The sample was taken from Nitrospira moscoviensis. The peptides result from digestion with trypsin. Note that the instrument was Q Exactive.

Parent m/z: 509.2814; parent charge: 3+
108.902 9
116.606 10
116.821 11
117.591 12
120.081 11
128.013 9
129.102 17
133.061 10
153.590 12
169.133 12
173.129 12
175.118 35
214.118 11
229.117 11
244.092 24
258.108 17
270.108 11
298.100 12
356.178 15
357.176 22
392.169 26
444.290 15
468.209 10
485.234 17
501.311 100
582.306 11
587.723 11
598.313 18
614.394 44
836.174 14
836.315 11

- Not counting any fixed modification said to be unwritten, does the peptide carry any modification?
  No, none to report.

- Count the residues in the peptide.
  Its length is 15 residues.

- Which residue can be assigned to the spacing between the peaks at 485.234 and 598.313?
  Here the gap is 113.079, a match for leucine or isoleucine (L/I) with its residue mass of 113.084.

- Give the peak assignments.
  175.118 = y1+ | 444.290 = y4+ | 501.311 = y5+ | 614.394 = y6+ | 244.092 = b2+ | 485.234 = b5+ | 598.313 = b6+ | 298.100 = b3-NH3+ | 468.209 = b5-NH3+ | 214.118 = int. GGV | 229.117 = int. LD | 258.108 = int. DAA | 357.176 = int. LDQ

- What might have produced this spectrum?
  {"QDAAVLDQALGGVLR": "99%"}

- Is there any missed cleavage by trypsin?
  No missed cleavages.

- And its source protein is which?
  Probable cytosol aminopeptidase (pepA, A0A0K2G6Y2), residues 34 to 48.

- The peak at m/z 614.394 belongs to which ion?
  mz=614.394; ion=y6+; description=the last 6 residues (LGGVLR), charge 1+

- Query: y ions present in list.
  y1, y4, y5 and y6.